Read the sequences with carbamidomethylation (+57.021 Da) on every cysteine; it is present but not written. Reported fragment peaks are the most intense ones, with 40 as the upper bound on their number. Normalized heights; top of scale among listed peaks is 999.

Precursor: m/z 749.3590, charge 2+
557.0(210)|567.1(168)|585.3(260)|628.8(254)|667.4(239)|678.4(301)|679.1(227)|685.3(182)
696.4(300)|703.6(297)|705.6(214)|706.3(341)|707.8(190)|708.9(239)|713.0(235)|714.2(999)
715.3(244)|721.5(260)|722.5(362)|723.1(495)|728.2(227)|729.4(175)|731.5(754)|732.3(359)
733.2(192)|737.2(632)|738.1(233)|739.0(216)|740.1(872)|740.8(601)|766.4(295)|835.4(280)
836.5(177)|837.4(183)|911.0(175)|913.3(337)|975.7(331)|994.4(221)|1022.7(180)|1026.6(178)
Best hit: GDWLLFEYQNGR
Reliability: strong, 90%
Also possible: none
Modifications: none | Chemical formula: C69H96N18O20 | Monoisotopic mass: 1496.7048 Da | Precursor error: -0.9 ppm | Share of listed intensity explained: 20% | Bond coverage: 3 of 11
Peak identities: 766.4 -> y6; 913.3 -> y7; 1026.6 -> y8; 585.3 -> b5; 732.3 -> b6; 740.1 -> precursor-H2O 2+; 733.2 -> b6 iso1

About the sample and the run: The digestion used trypsin. Dissociation method: CID. Fragment masses are of low resolution, good to about 0.5 m/z.